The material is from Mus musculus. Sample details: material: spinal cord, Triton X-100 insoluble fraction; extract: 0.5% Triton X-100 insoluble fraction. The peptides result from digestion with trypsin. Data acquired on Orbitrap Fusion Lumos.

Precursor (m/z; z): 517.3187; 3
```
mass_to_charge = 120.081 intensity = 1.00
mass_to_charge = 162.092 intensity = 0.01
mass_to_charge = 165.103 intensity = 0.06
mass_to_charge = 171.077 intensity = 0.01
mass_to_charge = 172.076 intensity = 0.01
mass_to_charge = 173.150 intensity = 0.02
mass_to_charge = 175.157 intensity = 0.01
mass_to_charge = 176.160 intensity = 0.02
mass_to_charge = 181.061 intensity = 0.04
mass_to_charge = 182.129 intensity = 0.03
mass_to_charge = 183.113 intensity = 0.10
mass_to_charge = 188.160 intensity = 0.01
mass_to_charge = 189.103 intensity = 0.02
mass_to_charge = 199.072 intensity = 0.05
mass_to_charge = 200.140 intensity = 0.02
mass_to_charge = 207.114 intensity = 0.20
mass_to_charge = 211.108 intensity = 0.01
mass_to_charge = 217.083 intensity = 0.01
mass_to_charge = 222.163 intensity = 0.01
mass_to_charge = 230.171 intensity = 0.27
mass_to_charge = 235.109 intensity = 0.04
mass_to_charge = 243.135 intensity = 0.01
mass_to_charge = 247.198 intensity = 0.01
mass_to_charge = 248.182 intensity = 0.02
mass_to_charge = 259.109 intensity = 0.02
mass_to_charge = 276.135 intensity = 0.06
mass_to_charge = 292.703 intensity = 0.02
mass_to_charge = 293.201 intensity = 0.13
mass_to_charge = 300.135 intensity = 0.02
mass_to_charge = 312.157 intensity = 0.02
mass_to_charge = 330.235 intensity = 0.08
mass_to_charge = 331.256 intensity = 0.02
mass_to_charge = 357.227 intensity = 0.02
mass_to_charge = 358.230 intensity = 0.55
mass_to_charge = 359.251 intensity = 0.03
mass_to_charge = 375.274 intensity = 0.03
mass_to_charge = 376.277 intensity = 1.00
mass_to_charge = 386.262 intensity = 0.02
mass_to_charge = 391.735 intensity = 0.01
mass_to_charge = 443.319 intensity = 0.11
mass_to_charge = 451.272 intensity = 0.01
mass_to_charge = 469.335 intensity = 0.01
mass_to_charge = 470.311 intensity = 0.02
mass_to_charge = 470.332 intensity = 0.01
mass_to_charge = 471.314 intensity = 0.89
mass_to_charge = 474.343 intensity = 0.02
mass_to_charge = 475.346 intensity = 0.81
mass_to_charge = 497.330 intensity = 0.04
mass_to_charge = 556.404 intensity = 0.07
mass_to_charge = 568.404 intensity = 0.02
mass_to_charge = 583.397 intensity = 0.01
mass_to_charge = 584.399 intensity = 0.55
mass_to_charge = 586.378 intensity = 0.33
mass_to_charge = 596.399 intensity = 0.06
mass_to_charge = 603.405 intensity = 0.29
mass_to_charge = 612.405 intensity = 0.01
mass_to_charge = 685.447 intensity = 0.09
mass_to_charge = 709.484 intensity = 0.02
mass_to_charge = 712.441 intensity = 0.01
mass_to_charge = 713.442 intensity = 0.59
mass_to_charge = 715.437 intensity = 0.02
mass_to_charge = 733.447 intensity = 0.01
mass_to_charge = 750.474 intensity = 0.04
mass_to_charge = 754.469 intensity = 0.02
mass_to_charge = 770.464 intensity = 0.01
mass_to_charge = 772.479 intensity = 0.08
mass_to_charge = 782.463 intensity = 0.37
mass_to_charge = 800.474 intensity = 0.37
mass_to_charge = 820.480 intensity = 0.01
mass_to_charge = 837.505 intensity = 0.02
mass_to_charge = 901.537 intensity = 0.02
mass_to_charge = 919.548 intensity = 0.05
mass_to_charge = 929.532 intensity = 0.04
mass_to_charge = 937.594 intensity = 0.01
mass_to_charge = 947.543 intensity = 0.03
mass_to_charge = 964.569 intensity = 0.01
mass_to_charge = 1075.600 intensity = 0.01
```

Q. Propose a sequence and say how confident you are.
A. (+229.16)-QLLESFQVK(+229.16) - 99%

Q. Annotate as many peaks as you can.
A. {"y1": 376.277, "Imm-F": 120.081, "b2": 471.314, "y2": 475.346, "b4": 713.442, "b1": 358.230, "b3": 584.399, "b5-H2O": 782.463, "b5": 800.474, "y3-NH3": 586.378, "y3": 603.405, "intact tag": 230.171, "int SF-CO": 207.114, "a2": 443.319, "a4": 685.447, "a5": 772.479, "a1": 330.235, "a3": 556.404, "int FQ": 276.135, "int ES-H2O": 199.072, "a6": 919.548, "int SF": 235.109, "y4": 750.474, "b6-H2O": 929.532, "b6": 947.543, "y1-NH3": 359.251, "y5": 837.505, "y5-NH3": 820.480, "b7": 1075.600, "int LE": 243.135, "int ES": 217.083, "y4-NH3": 733.447}

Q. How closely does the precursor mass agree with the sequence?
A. Error in ppm: +4.0 (calculated m/z 517.3167).